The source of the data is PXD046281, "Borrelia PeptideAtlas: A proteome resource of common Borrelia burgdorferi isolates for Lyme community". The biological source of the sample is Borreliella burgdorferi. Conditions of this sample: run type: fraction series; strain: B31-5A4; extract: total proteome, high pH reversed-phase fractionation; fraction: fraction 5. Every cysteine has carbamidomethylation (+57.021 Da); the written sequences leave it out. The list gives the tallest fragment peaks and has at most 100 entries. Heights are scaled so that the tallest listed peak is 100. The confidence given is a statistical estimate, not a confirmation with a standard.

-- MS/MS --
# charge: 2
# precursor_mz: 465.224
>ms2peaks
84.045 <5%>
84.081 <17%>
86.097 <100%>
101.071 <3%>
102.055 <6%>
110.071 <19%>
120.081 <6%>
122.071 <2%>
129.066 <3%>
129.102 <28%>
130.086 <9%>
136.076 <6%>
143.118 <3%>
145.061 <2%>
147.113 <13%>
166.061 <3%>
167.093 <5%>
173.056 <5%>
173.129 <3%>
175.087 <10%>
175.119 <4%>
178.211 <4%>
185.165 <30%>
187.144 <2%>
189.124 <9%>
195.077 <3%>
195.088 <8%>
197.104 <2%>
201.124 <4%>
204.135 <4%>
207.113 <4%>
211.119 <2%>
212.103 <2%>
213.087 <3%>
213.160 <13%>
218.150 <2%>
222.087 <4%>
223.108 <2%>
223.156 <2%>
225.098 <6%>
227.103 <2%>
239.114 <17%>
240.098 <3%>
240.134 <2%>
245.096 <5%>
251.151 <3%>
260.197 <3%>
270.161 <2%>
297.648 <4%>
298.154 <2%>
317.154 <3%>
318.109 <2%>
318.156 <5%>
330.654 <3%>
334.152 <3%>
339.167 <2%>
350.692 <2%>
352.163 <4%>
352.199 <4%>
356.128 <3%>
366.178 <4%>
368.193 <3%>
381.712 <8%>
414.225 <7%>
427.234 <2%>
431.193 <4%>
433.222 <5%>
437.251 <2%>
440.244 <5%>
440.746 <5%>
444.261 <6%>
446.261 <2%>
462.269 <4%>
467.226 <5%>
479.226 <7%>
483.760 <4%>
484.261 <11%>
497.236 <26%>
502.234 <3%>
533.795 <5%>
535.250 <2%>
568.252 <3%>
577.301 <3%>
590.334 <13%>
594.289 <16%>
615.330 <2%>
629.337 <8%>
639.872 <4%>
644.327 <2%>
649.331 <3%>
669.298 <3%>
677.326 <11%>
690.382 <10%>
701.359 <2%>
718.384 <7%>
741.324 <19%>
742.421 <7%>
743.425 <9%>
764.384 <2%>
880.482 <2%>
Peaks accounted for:
| m/z | ion |
|---|---|
| 147.113 | y1 +K |
| 239.114 | b2 +TH |
| 352.199 | b3 +I |
| 467.226 | b4 +D |
| 129.102 | y1-H2O |
| 130.086 | y1-NH3 |
| 211.119 | a2 |
| 366.178 | internal HID |
| 84.081 | imm K-NH3 |
| 86.097 | imm L/I |
| 110.071 | imm H |
Interpretation: THIDNW[Oxidation]K (confidence 90%)
Elemental formula: C41H60N12O13; Calculated mass: 928.4403 Da; Matched intensity: 32%; Bond coverage: 4 of 6; Observed mass: 928.433 Da; Residues the ladder does not order: T1-H2, N5-W6